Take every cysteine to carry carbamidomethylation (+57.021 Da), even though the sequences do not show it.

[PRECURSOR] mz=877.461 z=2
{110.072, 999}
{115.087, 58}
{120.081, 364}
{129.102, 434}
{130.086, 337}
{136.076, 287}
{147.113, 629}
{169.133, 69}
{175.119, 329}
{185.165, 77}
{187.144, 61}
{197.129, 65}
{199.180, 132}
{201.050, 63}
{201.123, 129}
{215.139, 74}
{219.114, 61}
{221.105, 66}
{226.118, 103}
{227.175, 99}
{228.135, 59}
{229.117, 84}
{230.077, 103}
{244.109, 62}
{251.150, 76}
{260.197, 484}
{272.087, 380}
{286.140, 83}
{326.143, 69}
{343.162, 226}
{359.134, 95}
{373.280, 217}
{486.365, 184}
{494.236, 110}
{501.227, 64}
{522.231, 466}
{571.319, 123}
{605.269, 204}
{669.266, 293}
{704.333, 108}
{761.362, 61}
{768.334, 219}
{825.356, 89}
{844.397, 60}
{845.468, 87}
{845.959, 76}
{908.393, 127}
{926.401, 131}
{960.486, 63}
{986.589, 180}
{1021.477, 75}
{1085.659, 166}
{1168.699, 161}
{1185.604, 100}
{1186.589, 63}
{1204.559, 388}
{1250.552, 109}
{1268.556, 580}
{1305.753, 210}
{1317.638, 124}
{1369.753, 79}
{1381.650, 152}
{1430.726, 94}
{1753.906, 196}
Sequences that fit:
- (+27.99)-DGALHM(+15.99)VGTLNDILIK, good, 85%
- another sequence or form, speculative, 15%
Mods: formylation on the N-terminus and oxidation on M6 | Elemental formula: C76H128N20O25S | Share of listed intensity explained: 80% | Observed mass: 1752.907 Da | Order taken from the database: D1-G2, L10-D12
Assigned peaks:
{110.072, 999} (Imm-H)
{115.087, 58} (?)
{120.081, 364} (?)
{129.102, 434} (y1-H2O)
{130.086, 337} (y1-NH3)
{136.076, 287} (?)
{147.113, 629} (y1)
{169.133, 69} (?)
{175.119, 329} (?)
{185.165, 77} (?)
{187.144, 61} (internal-TL-CO)
{197.129, 65} (internal-TL-H2O)
{199.180, 132} (internal-IL-CO)
{201.050, 63} (b2)
{201.123, 129} (internal-DI-CO)
{215.139, 74} (internal-TL)
{219.114, 61} (?)
{221.105, 66} (?)
{226.118, 103} (?)
{227.175, 99} (internal-IL)
{228.135, 59} (internal-LN)
{229.117, 84} (internal-DI)
{230.077, 103} (internal-ND)
{244.109, 62} (?)
{251.150, 76} (internal-LH)
{260.197, 484} (y2)
{272.087, 380} (b3)
{286.140, 83} (?)
{326.143, 69} (?)
{343.162, 226} (internal-LND)
{359.134, 95} (?)
{373.280, 217} (y3)
{486.365, 184} (y4)
{494.236, 110} (a5)
{501.227, 64} (?)
{522.231, 466} (b5)
{571.319, 123} (?)
{605.269, 204} (b6-CH4SO)
{669.266, 293} (b6)
{704.333, 108} (b7-CH4SO)
{761.362, 61} (b8-CH4SO)
{768.334, 219} (b7)
{825.356, 89} (b8)
{844.397, 60} (?)
{845.468, 87} (?)
{845.959, 76} (?)
{908.393, 127} (b9-H2O)
{926.401, 131} (b9)
{960.486, 63} (?)
{986.589, 180} (y9)
{1021.477, 75} (b10-H2O)
{1085.659, 166} (y10)
{1168.699, 161} (y11-CH4SO)
{1185.604, 100} (?)
{1186.589, 63} (?)
{1204.559, 388} (b12-CH4SO)
{1250.552, 109} (b12-H2O)
{1268.556, 580} (b12)
{1305.753, 210} (y12-CH4SO)
{1317.638, 124} (b13-CH4SO)
{1369.753, 79} (y12)
{1381.650, 152} (b13)
{1430.726, 94} (b14-CH4SO)
{1753.906, 196} (prec)

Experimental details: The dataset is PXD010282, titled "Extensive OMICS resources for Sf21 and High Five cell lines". The study covers Spodoptera frugiperda and Trichoplusia ni. The sample: strain: Sf21; material: cells; extract: tryptic peptides, high pH reversed-phase prefractionated; method: MaxQuant Andromeda peak list, HCD FTMS. Enzyme used for proteolysis: trypsin. Fragment m/z values are singly charged equivalents where a charge could be assigned, and as recorded otherwise.